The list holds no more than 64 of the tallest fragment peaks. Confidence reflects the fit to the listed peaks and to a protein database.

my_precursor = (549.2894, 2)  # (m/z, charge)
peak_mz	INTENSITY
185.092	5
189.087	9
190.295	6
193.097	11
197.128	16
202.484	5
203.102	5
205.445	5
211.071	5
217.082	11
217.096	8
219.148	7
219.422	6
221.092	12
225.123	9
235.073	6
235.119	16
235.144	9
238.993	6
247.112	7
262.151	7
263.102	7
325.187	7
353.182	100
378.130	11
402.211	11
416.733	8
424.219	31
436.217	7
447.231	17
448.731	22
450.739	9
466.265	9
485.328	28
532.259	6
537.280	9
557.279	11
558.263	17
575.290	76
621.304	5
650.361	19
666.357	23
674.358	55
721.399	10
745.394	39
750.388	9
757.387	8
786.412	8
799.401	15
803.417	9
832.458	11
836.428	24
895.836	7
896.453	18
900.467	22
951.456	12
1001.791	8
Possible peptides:
#1 (-17.03)-QLQAVQNASR, high
Modified residues: cyclisation to pyroglutamate on the N-terminus | Theoretical neutral mass: 1096.5625 Da | Mass error: +1.6 ppm | Backbone bonds with an ion: 6 of 9 | Protein's organism: Chlorobaculum tepidum
Ions assigned: 197.128 is a2 | 225.123 is b2 | 262.151 is y2 | 325.187 is a3 | 353.182 is b3 | 424.219 is b4 | 447.231 is y4 | 557.279 is y5-H2O | 558.263 is y5-NH3 | 575.290 is y5 | 674.358 is y6 | 745.394 is y7 | 836.428 is b8
Looks chimeric with: FDDAIQAYR/2 at m/z 549.76, with 263.102 is b2 | 378.130 is b3 | 537.280 is y4 | 650.361 is y5 | 721.399 is y6 | 951.456 is y8

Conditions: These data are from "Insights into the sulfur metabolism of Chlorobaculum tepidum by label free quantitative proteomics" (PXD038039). The origin of the sample is Chlorobaculum tepidum TLS. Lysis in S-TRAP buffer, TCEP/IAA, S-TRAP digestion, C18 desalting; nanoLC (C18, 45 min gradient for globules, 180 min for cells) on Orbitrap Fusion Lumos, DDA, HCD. Recorded for this sample: material: whole cell lysate; time: 40 hours post incubation. Proteins were proteolysed with trypsin. MS/MS fragmentation: HCD.